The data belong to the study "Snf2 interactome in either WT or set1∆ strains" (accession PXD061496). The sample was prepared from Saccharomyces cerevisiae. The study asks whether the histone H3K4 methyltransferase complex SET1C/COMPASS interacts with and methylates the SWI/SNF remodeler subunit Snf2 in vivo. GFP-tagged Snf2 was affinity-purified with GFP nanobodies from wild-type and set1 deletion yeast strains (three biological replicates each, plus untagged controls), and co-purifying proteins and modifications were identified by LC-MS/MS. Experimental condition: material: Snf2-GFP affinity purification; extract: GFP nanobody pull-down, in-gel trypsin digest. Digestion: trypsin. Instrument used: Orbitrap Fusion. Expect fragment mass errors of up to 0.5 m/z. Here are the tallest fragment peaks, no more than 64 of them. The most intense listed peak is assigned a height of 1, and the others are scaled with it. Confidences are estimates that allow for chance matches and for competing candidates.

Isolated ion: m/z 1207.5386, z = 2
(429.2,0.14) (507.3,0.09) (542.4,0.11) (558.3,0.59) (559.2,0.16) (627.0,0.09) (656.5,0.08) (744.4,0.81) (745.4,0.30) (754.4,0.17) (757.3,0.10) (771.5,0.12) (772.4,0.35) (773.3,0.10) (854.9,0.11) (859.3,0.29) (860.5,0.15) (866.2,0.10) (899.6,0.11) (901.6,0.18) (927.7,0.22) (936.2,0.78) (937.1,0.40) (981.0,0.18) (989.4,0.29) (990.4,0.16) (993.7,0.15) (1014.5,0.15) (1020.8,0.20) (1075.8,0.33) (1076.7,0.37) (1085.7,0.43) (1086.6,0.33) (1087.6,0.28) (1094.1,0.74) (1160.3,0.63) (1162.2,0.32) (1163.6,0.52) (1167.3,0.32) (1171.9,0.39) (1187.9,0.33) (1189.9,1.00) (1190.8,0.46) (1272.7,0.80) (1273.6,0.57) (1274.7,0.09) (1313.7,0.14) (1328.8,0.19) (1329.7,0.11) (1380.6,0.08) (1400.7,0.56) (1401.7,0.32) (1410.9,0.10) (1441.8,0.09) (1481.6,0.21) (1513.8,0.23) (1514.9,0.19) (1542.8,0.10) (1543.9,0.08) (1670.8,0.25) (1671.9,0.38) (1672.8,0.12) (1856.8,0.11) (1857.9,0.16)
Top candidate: [Formyl]-SEAIDGNGEIKGENIDADNDGPR (low); alternatively S[Formyl]EAIDGNGEIKGENIDADNDGPR (very low)
Same sequence; the site is what is uncertain.
Organism: Saccharomyces cerevisiae
Precursor neutral mass: 2413.063 Da
Assigned peaks under the best match: 744.4 [y7+]; 1272.7 [y12+]; 936.2 [y18++]; 558.3 [y5+]; 1273.6 [y12+ M+1]; 1400.7 [y13+]; 1085.7 [y21++]; 772.4 [b8+]; 1086.6 [y10+]; 1401.7 [y13+ M+1]; 745.4 [y7+ M+1]; 859.3 [y8+]; 1087.6 [y10+ M+1]; 1670.8 [b16+]; 1513.8 [y14+]; 1514.9 [y14+ M+1]; 1328.8 [b13+]; 901.6 [b9+]; 754.4 [b8-H2O+]; 559.2 [y5+ M+1]; 993.7 [y19++]; 1014.5 [b10+]; 860.5 [y8+ M+1]; 429.2 [b4+]; 1329.7 [b13+ M+1]; 1856.8 [b18+]; 773.3 [b8+ M+1]